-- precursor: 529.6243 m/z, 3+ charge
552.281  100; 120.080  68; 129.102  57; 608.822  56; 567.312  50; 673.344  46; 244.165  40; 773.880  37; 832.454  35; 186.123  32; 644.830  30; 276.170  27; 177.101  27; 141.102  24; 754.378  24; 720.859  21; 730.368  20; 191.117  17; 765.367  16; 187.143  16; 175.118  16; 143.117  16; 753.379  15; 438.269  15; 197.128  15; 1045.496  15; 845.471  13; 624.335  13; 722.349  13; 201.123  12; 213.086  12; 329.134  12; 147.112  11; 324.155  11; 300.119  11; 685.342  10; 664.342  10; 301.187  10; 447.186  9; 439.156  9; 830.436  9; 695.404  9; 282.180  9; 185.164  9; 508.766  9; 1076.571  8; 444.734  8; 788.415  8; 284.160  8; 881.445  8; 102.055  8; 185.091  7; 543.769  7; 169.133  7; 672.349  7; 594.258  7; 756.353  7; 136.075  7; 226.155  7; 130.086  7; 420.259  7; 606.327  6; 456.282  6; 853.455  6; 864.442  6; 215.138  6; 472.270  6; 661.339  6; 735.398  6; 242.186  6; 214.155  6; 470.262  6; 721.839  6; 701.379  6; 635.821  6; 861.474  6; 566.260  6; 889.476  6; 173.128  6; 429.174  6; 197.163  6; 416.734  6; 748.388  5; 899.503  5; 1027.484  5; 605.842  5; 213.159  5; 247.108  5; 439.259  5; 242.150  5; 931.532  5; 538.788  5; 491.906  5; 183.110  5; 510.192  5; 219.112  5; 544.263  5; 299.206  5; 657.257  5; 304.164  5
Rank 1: (cam)-KLPDSFFKPPEPK, probability 45%; K(cam)LPDSFFKPPEPK, probability 40%
Protein match: Transcriptional coactivator YAP1 (Yap1, P46938); Organism: Mus musculus
Peak labels for the leading candidate: {"147.112": "y1 +K", "244.165": "y2 +P", "470.262": "y4 +PE", "567.312": "y5 +P", "284.160": "y5^2", "695.404": "y6 +K", "1076.571": "y9 +SFF", "538.788": "y9^2", "644.830": "y11^2 +PD", "701.379": "y12^2 +L", "186.123": "b1 +(cam)-K", "299.206": "b2 +L", "672.349": "b11^2", "129.102": "y1-18", "130.086": "y1-17", "226.155": "y2-18", "635.821": "y11-18^2", "282.180": "b2-17", "141.102": "b2-18^2", "300.119": "internal PDS", "324.155": "internal PPE", "447.186": "internal PDSF", "594.258": "internal PDSFF", "722.349": "internal PDSFFK", "102.055": "immonium E", "120.080": "immonium F"}

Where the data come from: The sample is from Mus musculus. Sample details: material: keratinocytes; genotype: Cre-inducible TurboID-MAP3K1 transgenic. The proteins had been digested by trypsin. The spectra come from Orbitrap Eclipse, and fragmentation was by HCD.